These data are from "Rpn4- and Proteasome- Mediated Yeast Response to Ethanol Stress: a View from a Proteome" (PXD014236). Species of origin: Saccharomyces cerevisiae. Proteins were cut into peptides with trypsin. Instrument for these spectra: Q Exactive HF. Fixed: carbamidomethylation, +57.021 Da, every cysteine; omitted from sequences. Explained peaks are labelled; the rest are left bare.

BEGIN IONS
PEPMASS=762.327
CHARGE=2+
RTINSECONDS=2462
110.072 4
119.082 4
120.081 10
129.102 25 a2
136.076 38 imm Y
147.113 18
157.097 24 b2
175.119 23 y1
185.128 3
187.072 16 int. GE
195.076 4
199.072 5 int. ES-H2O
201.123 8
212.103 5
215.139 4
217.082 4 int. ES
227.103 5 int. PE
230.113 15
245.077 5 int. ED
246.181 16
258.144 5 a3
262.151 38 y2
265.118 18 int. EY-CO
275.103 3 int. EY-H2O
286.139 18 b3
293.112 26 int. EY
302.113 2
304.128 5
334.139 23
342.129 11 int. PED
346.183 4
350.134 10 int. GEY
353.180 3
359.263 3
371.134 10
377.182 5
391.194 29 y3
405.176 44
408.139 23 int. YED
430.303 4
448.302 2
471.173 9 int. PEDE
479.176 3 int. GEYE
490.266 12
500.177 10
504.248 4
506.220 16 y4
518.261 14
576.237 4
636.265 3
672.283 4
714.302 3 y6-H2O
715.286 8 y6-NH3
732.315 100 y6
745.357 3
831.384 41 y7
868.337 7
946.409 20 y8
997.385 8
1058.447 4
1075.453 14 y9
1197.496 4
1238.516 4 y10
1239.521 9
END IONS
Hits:
1. VGEYEDVPEDESR (high, 99%)
Formula: C63H94N16O28; Theoretical neutral mass: 1522.6423 Da; Matched intensity: 66%; Backbone bonds with an ion: 10 of 12; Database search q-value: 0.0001; From protein: Putative tyrosine-protein phosphatase OCA1 (OCA1, P50946); Precursor neutral mass: 1522.639 Da; Order taken from the database: V1-G2, P8-E9